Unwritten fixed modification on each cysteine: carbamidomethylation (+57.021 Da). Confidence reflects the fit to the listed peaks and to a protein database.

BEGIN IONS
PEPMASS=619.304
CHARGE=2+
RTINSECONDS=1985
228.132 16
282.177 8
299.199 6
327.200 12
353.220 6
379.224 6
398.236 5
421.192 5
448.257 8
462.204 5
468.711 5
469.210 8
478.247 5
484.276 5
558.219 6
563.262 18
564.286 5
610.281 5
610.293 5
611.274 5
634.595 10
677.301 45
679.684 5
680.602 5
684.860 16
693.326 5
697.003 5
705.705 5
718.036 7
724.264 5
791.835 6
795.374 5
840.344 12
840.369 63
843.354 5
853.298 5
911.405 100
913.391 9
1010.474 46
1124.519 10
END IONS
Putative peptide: LNVAYNCIDR
Assignment confidence: very high
Molecular formula: C52H84N16O17S | Intensity explained: 63% | Cleavages seen: 6 of 9 | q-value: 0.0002 | Protein: Acetate--CoA ligase (NEF87_005086, A0ABY6HZQ2) | Residues: 80-89 | Organism: Candidatus Lokiarchaeum | Neutral mass: 1236.593 Da
Fragment assignments:
b2	228.132
b3	327.200
b4	398.236
y4	563.262
parent-H2O^2+	610.293
y5	677.301
y6	840.369
y7	911.405
y8	1010.474
y9	1124.519

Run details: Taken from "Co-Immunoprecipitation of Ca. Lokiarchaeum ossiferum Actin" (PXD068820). The sample analysed here came from Candidatus Lokiarchaeum ossiferum. Experimental condition: material: formaldehyde-crosslinked cell lysate; treatment: anti-Lokiactin antibody pull-down; extract: immunoprecipitation, on-bead digest. Cleaved with trypsin. These spectra were measured on timsTOF HT.